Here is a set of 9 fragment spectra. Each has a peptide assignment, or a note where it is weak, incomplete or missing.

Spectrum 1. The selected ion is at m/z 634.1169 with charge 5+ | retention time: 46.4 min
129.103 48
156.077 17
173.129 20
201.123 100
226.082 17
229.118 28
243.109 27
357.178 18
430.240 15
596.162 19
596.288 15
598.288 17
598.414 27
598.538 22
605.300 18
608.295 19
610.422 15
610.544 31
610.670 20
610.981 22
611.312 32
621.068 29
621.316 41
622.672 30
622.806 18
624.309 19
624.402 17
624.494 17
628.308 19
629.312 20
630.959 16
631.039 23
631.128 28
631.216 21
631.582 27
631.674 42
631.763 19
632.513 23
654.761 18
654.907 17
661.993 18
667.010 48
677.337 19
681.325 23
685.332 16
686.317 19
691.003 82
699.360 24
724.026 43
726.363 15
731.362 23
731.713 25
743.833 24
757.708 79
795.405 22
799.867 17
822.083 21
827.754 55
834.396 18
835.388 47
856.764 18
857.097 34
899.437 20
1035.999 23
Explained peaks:
m/z 834.396: y8
m/z 799.867: y16²⁺
m/z 835.388: y17²⁺ +A
m/z 899.437: y18²⁺ +K
m/z 661.993: y20³⁺ +SV
m/z 1035.999: y21²⁺ +S
m/z 691.003: y21³⁺
m/z 724.026: y22³⁺ +V
m/z 757.708: y23³⁺ +T
m/z 795.405: y24³⁺ +L
m/z 827.754: y25³⁺ +P
m/z 856.764: y26³⁺ +S
m/z 229.118: b2 +DL
m/z 357.178: b3 +Q
m/z 686.317: b6 +NQS
m/z 129.103: y1-H2O
m/z 201.123: a2
m/z 857.097: y26³⁺ M+1
First choice: DLQNQSPLTVSSVKASSSSSNSKDGAKDSNK
Confidence: probable, 90%
Modified residues: none
Calculated mass: 3165.5386 Da
Bond coverage: 13 of 30
Protein's organism: Trichoplusia ni

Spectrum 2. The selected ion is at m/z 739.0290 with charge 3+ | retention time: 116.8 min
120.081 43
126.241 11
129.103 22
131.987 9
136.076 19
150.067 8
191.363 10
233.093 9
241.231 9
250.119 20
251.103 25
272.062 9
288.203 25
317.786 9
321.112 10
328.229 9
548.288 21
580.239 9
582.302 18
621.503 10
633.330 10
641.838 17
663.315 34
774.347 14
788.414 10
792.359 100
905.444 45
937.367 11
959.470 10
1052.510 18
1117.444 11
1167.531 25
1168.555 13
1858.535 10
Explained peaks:
m/z 288.203: y2 +LR
m/z 548.288: y4 +ME
m/z 663.315: y5 +D
m/z 792.359: y6 +E
m/z 905.444: y7 +I
m/z 1052.510: y8 +F
m/z 1167.531: y9 +D
m/z 582.302: b10²⁺
m/z 774.347: y6-H2O
m/z 251.103: a2
m/z 120.081: immonium F
m/z 136.076: immonium Y
First choice: DYKKALDLTDFIEDMELR
Confidence: probable, 90%
Modified residues: none
Calculated mass: 2214.0878 Da
Bond coverage: 7 of 17
Protein's organism: Trichoplusia ni

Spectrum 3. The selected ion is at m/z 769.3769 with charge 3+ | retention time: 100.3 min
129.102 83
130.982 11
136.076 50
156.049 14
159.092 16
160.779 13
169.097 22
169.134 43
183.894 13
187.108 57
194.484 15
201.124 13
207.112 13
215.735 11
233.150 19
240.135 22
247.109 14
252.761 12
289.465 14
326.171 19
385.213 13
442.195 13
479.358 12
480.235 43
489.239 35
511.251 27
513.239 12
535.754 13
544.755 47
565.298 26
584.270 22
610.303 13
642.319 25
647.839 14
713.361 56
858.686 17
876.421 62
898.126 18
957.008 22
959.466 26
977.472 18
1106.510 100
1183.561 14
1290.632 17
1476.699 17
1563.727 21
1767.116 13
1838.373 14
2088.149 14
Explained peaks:
m/z 233.150: y2 +LT
m/z 642.319: b6
m/z 713.361: b7 +A
m/z 876.421: b8 +Y
m/z 977.472: b9 +T
m/z 489.239: b9²⁺
m/z 1106.510: b10 +E
m/z 610.303: b11²⁺ +L
m/z 1290.632: b12 +A
m/z 1476.699: b14 +AD
m/z 1563.727: b15 +S
m/z 959.466: b9-H2O
m/z 480.235: b9-H2O²⁺
m/z 544.755: b10-H2O²⁺
m/z 169.097: internal-PA
m/z 240.135: internal-PAA
m/z 511.251: internal-PAAAAE
m/z 136.076: immonium Y
First choice: DARDALAYTELAADSPAAAAELT
Confidence: probable, 90%
Modified residues: none
Calculated mass: 2305.1074 Da
Bond coverage: 10 of 22
Protein's organism: Trichoplusia ni

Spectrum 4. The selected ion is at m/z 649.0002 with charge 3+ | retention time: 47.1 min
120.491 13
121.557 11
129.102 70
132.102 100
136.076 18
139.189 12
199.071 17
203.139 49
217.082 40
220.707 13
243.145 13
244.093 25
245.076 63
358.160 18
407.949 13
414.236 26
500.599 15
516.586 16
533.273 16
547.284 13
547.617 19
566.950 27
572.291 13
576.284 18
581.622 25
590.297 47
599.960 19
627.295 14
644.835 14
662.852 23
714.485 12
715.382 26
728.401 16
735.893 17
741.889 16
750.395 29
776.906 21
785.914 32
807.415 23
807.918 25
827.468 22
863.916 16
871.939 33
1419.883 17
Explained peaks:
m/z 132.102: y1 +L
m/z 203.139: y2 +A
m/z 245.076: b2 +DE
m/z 358.160: b3 +L
m/z 728.401: b6 +KNK
m/z 827.468: b7 +V
m/z 414.236: b7²⁺
m/z 750.395: b14²⁺
m/z 807.415: b15²⁺ +N
m/z 871.939: b16²⁺ +E
m/z 785.914: y15-NH3²⁺
m/z 662.852: b12-NH3²⁺
m/z 741.889: b14-NH3²⁺
m/z 217.082: a2
m/z 243.145: internal-KN
m/z 244.093: internal-NE
m/z 807.918: b15²⁺ M+1
First choice: DELKNKVAEGKESANEAL
Confidence: probable, 90%
Modified residues: none
Calculated mass: 1943.9800 Da
Bond coverage: 8 of 17
Protein's organism: Trichoplusia ni

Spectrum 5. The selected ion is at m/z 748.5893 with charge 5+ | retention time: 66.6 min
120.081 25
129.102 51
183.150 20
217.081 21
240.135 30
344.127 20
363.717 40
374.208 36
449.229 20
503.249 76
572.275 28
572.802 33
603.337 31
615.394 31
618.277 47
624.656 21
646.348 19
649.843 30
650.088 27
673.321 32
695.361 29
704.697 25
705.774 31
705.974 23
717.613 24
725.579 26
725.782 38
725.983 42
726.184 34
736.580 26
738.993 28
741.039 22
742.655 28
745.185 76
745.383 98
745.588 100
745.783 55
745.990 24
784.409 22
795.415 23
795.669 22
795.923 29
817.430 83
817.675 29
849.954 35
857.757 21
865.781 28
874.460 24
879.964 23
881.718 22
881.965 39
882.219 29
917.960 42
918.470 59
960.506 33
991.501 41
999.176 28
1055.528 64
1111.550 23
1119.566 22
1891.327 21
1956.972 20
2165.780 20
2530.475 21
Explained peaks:
m/z 615.394: y5
m/z 960.506: y8 +SEE
m/z 874.460: y14²⁺
m/z 917.960: y15²⁺ +S
m/z 991.501: y16²⁺ +F
m/z 1055.528: y18²⁺ +GA
m/z 1119.566: y19²⁺ +Q
m/z 784.409: y20³⁺ +I
m/z 865.781: y22³⁺ +PF
m/z 725.579: y31⁵⁺
m/z 217.081: b2 +DT
m/z 572.802: b10²⁺
m/z 999.176: b26³⁺
m/z 363.717: y6-H2O²⁺
m/z 449.229: b8-H2O²⁺
m/z 745.185: parent-NH3⁵⁺
m/z 120.081: immonium F
m/z 725.782: y31⁵⁺ M+1
m/z 725.983: y31⁵⁺ M+2
m/z 726.184: y31⁵⁺ M+3
m/z 745.383: parent-NH3⁵⁺ M+1
m/z 745.588: parent-NH3⁵⁺ M+2
m/z 745.783: parent-NH3⁵⁺ M+3
m/z 918.470: y15²⁺ M+1
First choice: DTEKSPTRTKPFIQGAFSYEREPISEEKQRAL
Confidence: probable, 90%
Modified residues: none
Calculated mass: 3737.9013 Da
Bond coverage: 12 of 31
Protein's organism: Trichoplusia ni

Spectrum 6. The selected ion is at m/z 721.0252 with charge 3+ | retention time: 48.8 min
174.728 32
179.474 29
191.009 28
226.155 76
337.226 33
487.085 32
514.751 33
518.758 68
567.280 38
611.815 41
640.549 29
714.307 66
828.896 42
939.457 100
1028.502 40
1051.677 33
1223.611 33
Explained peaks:
m/z 1028.502: y9
m/z 514.751: y9²⁺
m/z 611.815: y11²⁺ +PP
m/z 714.307: b6
m/z 939.457: b8 +PK
m/z 518.758: b9²⁺ +P
m/z 567.280: b10²⁺ +P
m/z 828.896: b15²⁺
m/z 226.155: internal-PK
First choice: DSREPEPKPPPPAEEPKNF
Confidence: probable, 90%
Modified residues: none
Calculated mass: 2160.0487 Da
Bond coverage: 5 of 18
Protein's organism: Trichoplusia ni

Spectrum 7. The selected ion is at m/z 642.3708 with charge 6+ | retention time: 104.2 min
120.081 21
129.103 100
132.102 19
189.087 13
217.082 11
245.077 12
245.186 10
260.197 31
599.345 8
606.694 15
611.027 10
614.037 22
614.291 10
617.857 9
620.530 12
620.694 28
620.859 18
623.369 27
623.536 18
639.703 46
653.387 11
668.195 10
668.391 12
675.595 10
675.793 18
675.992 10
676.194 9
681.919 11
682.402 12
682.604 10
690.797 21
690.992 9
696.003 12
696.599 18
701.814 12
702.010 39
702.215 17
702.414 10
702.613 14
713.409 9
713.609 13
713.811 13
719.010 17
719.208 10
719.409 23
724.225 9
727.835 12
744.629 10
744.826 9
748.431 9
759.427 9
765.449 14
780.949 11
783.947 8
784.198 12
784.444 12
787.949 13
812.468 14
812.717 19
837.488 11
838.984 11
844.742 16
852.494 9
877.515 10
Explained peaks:
m/z 132.102: y1 +I
m/z 260.197: y2 +K
m/z 765.449: y12²⁺
m/z 838.984: y13²⁺ +F
m/z 217.082: b2 +DT
m/z 189.087: a2
m/z 120.081: immonium F
First choice: DTKVAHRFGDFFIRKLLKFEELNRKLHHIKI
Confidence: possible, 60%
Could also be: something else (possible, 40%)

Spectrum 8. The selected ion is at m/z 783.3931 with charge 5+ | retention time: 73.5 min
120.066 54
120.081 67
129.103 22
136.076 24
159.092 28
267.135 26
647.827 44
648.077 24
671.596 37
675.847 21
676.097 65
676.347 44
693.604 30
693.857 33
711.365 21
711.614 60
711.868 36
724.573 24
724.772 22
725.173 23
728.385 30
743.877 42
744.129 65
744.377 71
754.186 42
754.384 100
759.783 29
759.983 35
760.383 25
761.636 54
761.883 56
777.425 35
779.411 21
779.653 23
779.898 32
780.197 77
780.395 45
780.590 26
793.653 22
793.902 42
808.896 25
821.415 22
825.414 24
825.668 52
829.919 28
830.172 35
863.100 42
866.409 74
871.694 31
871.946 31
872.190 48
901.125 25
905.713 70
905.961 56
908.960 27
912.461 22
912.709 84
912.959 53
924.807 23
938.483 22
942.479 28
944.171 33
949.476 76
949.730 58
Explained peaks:
m/z 120.066: y1 +T
m/z 267.135: y2 +F
m/z 942.479: y8
m/z 808.896: b15²⁺
m/z 866.409: b16²⁺ +D
m/z 863.100: b23³⁺
m/z 120.081: immonium F
m/z 136.076: immonium Y
First choice: DRLAAAFGASRQEQDDYALRSHKLAAEAQQKGYFT
Confidence: possible, 60%
Could also be: something else (possible, 40%)

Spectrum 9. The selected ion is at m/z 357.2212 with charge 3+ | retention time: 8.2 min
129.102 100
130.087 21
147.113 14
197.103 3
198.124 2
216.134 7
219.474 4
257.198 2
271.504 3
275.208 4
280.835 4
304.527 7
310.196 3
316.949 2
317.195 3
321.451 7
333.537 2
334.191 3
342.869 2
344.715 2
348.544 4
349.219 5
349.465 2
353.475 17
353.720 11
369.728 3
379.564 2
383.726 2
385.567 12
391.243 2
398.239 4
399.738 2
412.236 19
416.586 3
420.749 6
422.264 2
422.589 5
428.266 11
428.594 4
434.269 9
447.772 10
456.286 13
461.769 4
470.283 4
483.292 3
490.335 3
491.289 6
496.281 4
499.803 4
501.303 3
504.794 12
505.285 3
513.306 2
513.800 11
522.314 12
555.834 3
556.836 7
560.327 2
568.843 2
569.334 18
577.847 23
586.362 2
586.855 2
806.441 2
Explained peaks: no ion series assigned
First choice: none found

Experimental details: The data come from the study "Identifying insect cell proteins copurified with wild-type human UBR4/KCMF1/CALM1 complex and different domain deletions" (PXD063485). The sample derives from Trichoplusia ni. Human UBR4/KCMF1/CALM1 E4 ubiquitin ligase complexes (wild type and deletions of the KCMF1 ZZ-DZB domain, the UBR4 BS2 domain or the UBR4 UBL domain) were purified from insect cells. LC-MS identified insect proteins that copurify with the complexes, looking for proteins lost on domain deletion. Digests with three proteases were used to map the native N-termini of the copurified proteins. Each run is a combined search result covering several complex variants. Conditions of this sample: strain: High Five cells; material: purified recombinant human UBR4/KCMF1/CALM1 complex with copurified insect proteins; extract: HisTrap affinity and size-exclusion purification. For digestion, Asp-N was used. Fragmentation was carried out by HCD, with Orbitrap Exploris 480 as the instrument.